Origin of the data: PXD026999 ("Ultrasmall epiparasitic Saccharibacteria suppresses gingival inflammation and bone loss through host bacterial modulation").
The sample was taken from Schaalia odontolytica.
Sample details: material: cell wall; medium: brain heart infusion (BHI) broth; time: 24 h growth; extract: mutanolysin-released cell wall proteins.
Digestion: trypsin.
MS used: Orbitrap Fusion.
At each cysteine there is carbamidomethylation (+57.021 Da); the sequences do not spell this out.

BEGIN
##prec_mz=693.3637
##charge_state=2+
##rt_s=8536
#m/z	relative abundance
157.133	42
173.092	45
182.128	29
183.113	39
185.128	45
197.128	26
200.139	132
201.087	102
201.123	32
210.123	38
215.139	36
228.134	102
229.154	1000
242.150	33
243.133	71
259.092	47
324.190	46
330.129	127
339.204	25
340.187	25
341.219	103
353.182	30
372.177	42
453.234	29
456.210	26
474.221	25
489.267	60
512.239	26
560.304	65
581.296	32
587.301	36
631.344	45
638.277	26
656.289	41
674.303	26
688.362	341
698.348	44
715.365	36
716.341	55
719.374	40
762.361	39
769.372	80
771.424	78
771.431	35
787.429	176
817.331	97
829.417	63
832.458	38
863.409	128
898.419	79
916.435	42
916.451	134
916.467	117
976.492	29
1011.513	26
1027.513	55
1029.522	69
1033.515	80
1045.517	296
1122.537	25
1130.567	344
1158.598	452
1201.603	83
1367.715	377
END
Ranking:
  QVIEEVGAAGGEVK, probability 90%
Mods: none; Formula: C59H100N16O22; Calculated mass: 1384.7198 Da; Precursor error: -5.0 ppm; Explained intensity: 55%; Cleavages seen: 9 of 13; Neutral mass: 1384.713 Da
Peak labels: a2 (200.139); b2-H2O (210.123); int(IE-CO) (215.139); b2 (228.134); y2-NH3 (229.154); int(IE) (243.133); int(EE) (259.092); b3-NH3 (324.190); b3 (341.219); int(IEE) (372.177); b4-NH3 (453.234); y5 (489.267); y6 (560.304); b5-H2O (581.296); y7 (631.344); y8 (688.362); y9 (787.429); y10 (916.467); b11 (1011.513); y11-H2O (1027.513); y11 (1045.517); b12-H2O (1122.537); y12 (1158.598)